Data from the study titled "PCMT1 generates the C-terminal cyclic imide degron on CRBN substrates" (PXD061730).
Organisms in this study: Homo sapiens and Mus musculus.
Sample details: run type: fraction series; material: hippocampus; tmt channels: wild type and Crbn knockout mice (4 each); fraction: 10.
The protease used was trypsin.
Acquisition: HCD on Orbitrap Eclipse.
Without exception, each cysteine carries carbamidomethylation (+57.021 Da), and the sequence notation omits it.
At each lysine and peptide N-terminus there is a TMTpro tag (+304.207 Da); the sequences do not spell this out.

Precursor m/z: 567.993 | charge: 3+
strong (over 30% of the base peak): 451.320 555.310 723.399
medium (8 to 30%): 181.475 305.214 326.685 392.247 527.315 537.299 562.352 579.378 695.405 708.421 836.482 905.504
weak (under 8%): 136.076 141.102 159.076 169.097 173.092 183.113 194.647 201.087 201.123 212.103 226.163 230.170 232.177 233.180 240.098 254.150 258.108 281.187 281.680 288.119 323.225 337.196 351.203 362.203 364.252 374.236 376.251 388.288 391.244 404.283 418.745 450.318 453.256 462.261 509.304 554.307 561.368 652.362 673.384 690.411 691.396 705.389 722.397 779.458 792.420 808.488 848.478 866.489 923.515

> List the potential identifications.
1. SYPALSAEQK: 99%

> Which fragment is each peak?
555.310 = b2, 723.399 = b4, 451.320 = y1, 579.378 = y2, 392.247 = b1, 562.352 = y2-NH3, 695.405 = a4, 708.421 = y3, 305.214 = whole tag, 527.315 = a2, 537.299 = b2-H2O, 836.482 = b5, 905.504 = b6-H2O, 690.411 = y3-H2O, 866.489 = y5, 281.680 = y2-NH3^2, 159.076 = internal SA, 779.458 = y4, 652.362 = b3, 183.113 = internal LS-H2O, 240.098 = internal EQ-H2O, 923.515 = b6, 201.087 = internal AE, 808.488 = a5, 561.368 = y2-H2O, 169.097 = internal PA, 173.092 = internal AE-CO, 136.076 = Imm-Y, 288.119 = internal SAE, 364.252 = a1, 226.163 = y1^2, 141.102 = internal PA-CO, 201.123 = internal LS, 258.108 = internal EQ, 848.478 = y5-H2O, 691.396 = y3-NH3, 705.389 = b4-H2O

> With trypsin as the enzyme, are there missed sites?
No, none.